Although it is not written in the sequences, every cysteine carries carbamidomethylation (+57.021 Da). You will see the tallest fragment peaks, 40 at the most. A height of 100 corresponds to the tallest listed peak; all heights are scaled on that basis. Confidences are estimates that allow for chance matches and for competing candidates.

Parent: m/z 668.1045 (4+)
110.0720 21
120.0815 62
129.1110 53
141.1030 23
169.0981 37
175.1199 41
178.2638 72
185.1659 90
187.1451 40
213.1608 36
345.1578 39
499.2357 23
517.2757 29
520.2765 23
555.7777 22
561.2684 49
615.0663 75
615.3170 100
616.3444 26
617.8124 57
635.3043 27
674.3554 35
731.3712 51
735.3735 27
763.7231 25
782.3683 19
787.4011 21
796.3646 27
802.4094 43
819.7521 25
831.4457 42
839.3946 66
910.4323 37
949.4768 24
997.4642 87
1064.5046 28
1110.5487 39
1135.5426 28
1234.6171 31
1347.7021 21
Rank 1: VLPALDDFHPDLIIISAGFDAHHR [99%]
Modifications: none; Formula: C123H185N33O34; Calculated mass: 2668.3762 Da; Explained intensity: 58%; Bond coverage: 12 of 23; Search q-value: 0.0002; From protein: Probable deacetylase protein (RHE_CH00917, Q2KBQ8); Taxon: Rhizobium etli; Measured neutral mass: 2668.389 Da; Residues the ladder does not order: V1-L2, L5-H9, P10-I14, A21-H23
Fragment annotation: 110.0720 immonium H | 120.0815 immonium F | 141.1030 int. PA-CO | 169.0981 int. PA | 175.1199 y1 | 185.1659 a2 | 213.1608 b2 | 499.2357 y9^2 | 520.2765 y4 | 555.7777 y10^2 | 615.0663 y22^4 | 615.3170 y22^4+i | 635.3043 y5 | 763.7231 y20^3 | 782.3683 y6 | 787.4011 y21^3 | 819.7521 y22^3 | 831.4457 y15^2 | 839.3946 y7 | 910.4323 y8 | 997.4642 y9 | 1110.5487 y10

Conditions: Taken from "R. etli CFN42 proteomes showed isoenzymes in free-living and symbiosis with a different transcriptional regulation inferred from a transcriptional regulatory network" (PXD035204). Organism(s): Rhizobium etli CFN 42. The sample: strain: CFN42; material: bacteroids from root nodules; setting: symbiosis with Phaseolus vulgaris; time: 18 days post-inoculation. Proteins were digested with trypsin. Note that the data were acquired on LTQ with HCD fragmentation.